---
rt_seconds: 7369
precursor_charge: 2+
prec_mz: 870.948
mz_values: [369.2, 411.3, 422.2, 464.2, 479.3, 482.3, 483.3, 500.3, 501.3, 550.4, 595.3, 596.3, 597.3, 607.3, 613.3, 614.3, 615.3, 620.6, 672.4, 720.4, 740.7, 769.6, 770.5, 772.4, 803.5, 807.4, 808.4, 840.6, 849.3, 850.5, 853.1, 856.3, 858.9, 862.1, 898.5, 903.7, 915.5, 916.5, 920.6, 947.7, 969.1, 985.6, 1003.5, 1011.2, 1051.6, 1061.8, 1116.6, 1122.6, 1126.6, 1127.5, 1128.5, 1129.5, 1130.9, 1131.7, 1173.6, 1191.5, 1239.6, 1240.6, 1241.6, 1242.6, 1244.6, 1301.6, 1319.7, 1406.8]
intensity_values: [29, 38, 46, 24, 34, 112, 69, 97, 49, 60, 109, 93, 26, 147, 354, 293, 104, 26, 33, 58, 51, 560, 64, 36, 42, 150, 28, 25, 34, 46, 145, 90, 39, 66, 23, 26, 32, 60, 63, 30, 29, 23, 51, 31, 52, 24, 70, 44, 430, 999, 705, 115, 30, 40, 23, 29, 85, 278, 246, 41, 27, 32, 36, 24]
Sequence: SISMSLAMLSLGAGSSTK
Est. probability: 90%
Elemental formula: C72H129N19O26S2
Explained intensity: 17%
Bonds covered: 10 of 17
Source protein: Plasma serine protease inhibitor (SERPINA5, P05154)
Precursor neutral mass: 1739.881 Da
Cleavage: one end was not made by the enzyme
Residues whose order the peaks leave open: S1-L6, S16-K18
Fragment matches:
  422.2 y4
  479.3 y5
  550.4 y6
  607.3 y7
  720.4 y8
  807.4 y9
  920.6 y10
  1051.6 y11
  1122.6 y12
  1191.5 b12
  1319.7 b14
  1406.8 b15
  672.4 b7-H2O
  803.5 b8-H2O
  916.5 b9-H2O
  1003.5 b10-H2O
  1116.6 b11-H2O
  1173.6 b12-H2O
  1244.6 b13-H2O
  1301.6 b14-H2O
  862.1 parent-H2O^2
  808.4 y9+i

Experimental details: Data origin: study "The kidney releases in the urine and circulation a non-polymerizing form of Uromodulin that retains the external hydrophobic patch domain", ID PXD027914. The sample analysed here came from Homo sapiens. Experimental condition: method: Orbitrap Fusion Lumos, trypsin digest, CID. Digested with trypsin. Precursors were fragmented using CID. MS2 resolution: low (0.5 m/z tolerance).